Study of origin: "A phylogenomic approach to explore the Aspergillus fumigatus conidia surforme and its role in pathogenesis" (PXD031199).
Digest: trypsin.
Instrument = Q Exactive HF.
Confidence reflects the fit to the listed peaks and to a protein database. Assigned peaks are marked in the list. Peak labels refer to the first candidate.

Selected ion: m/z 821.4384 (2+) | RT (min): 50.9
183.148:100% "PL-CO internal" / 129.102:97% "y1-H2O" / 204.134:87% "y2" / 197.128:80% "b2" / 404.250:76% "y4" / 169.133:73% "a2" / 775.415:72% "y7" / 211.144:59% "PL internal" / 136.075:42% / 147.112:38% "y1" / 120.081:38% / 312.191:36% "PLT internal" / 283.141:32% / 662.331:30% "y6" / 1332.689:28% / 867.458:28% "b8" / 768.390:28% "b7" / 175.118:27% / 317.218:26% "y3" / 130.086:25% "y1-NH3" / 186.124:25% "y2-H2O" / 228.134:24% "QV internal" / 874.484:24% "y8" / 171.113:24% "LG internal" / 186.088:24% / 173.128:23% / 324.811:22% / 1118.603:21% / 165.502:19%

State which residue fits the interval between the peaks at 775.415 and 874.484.
A gap of 99.069 fits valine (V), residue mass 99.068.

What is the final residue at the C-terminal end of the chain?
Residue: lysine (K).

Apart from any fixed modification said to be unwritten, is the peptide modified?
No.

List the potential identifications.
1. VPLTDNQVIEESLGK [high, 99%]